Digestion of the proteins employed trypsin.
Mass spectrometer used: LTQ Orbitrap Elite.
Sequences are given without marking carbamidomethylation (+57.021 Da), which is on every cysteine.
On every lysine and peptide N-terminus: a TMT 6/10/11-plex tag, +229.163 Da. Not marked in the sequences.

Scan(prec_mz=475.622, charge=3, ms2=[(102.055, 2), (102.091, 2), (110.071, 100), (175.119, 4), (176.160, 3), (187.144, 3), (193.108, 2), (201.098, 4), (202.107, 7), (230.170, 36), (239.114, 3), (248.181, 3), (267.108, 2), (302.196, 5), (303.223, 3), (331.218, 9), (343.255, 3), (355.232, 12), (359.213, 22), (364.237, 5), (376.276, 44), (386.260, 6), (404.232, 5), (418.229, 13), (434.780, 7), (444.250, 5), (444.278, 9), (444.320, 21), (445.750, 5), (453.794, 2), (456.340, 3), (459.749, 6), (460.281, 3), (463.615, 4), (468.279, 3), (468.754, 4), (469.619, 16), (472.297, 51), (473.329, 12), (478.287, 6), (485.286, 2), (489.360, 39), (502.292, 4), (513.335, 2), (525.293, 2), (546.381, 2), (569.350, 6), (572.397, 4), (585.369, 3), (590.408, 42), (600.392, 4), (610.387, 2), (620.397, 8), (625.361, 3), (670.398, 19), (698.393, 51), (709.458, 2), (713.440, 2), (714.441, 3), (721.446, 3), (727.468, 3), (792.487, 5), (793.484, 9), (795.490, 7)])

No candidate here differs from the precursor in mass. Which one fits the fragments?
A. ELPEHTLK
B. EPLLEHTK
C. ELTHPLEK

A, that is, ELPEHTLK.

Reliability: confident
Fragment assignments:
| m/z | ion |
|---|---|
| 376.276 | y1 |
| 489.360 | y2 |
| 590.408 | y3 |
| 727.468 | y4 |
| 364.237 | y4++ |
| 359.213 | b1 |
| 472.297 | b2 |
| 569.350 | b3 |
| 698.393 | b4 |
| 418.229 | b5++ |
| 468.754 | b6++ |
| 525.293 | b7++ |
| 572.397 | y3-H2O |
| 709.458 | y4-H2O |
| 355.232 | y4-H2O++ |
| 468.279 | y6-H2O++ |
| 459.749 | b6-H2O++ |
| 331.218 | a1 |
| 670.398 | a4 |
| 469.619 | precursor-H2O+++ |
| 239.114 | internal-HT |
| 267.108 | internal-EH |
| 102.055 | imm(E) |
| 110.071 | imm(H) |
| 230.170 | whole tag |